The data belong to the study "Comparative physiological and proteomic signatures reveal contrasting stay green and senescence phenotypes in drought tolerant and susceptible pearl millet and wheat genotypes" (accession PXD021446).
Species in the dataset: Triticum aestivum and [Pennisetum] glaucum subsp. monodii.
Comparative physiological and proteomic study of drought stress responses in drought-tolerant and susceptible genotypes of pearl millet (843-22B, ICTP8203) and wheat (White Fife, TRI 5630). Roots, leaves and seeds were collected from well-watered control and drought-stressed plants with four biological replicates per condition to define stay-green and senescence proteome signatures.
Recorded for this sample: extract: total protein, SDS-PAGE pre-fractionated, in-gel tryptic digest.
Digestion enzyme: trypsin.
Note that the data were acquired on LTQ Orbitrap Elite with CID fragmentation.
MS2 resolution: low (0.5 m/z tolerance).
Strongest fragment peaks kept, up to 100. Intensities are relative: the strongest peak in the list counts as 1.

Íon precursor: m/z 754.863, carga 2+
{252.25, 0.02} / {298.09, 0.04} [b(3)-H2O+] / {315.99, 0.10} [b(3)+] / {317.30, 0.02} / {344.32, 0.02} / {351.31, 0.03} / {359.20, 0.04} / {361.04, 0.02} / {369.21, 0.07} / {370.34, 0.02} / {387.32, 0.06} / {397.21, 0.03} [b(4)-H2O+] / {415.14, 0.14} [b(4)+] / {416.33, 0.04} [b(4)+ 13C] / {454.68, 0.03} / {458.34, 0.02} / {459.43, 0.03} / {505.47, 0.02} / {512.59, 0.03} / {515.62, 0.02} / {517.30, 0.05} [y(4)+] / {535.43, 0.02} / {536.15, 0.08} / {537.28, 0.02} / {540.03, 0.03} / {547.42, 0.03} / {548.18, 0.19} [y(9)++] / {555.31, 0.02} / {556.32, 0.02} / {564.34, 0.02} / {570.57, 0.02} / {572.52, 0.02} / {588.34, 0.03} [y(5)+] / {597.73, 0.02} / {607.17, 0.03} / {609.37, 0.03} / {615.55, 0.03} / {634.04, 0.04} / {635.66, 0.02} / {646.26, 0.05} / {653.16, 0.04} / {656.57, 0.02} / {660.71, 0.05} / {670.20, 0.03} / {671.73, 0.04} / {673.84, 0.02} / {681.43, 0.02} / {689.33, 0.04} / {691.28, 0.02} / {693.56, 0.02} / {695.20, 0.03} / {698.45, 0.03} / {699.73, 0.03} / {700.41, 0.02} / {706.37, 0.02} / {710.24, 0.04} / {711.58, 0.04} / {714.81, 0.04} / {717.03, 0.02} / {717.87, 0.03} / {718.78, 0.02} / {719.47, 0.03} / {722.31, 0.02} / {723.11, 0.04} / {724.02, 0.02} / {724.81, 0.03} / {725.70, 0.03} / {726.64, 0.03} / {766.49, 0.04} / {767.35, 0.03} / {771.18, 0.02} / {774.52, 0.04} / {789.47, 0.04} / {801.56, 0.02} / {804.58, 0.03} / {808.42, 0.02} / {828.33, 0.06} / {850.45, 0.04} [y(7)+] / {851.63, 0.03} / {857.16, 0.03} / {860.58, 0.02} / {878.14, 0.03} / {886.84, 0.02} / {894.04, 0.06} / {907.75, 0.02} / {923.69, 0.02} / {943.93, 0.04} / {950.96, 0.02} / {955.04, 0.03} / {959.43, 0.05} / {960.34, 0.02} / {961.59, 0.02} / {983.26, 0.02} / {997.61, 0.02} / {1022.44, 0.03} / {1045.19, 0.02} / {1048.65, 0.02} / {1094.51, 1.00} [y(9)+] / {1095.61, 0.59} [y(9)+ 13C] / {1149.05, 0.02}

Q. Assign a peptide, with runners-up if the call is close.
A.
  EDAVPFDFAGVWR (99%)

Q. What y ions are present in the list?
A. y4, y5, y7 and y9.

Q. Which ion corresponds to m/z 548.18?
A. The signal at m/z 548.18 corresponds to y(9)++, namely the last 9 residues (PFDFAGVWR), charge 2+.

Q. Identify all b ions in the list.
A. b3 and b4.

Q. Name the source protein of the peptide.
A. NADP-dependent oxidoreductase domain-containing protein (CAMPLR22A2D_LOCUS3158, A0A7H4LIV8, Triticum aestivum), residues 454 to 466; it is shared, with other genes numbering 1.